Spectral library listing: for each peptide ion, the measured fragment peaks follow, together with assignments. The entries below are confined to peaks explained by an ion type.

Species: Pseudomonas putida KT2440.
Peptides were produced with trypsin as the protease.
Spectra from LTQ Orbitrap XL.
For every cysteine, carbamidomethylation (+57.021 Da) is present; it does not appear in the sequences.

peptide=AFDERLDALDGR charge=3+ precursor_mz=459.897
120.081 [1000] (F immonium)
175.119 [48] (y1)
191.118 [665] (a2)
219.111 [187] (b2)
232.140 [646] (y2)
347.168 [83] (y3)
458.255 [46] (y8²⁺)
522.775 [587] (y9²⁺)
531.290 [103] (y5)
580.287 [897] (y10²⁺)
629.281 [38] (y6-NH3)
653.822 [252] (y11²⁺)
Conf.: 0.99

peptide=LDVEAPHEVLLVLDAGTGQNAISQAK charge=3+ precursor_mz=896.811
218.150 [127] (y2)
229.118 [202] (b2)
328.187 [62] (b3)
433.241 [933] (y4)
546.328 [59] (y5)
552.292 [135] (b10²⁺)
608.836 [228] (b11²⁺)
731.403 [287] (y7)
916.488 [628] (y9)
990.488 [254] (b9)
1017.532 [232] (y10)
1074.556 [693] (y11)
1103.573 [686] (b10)
1145.582 [140] (y12)
1216.658 [1000] (b11)
1260.612 [365] (y13)
1315.735 [614] (b12)
Conf.: 0.99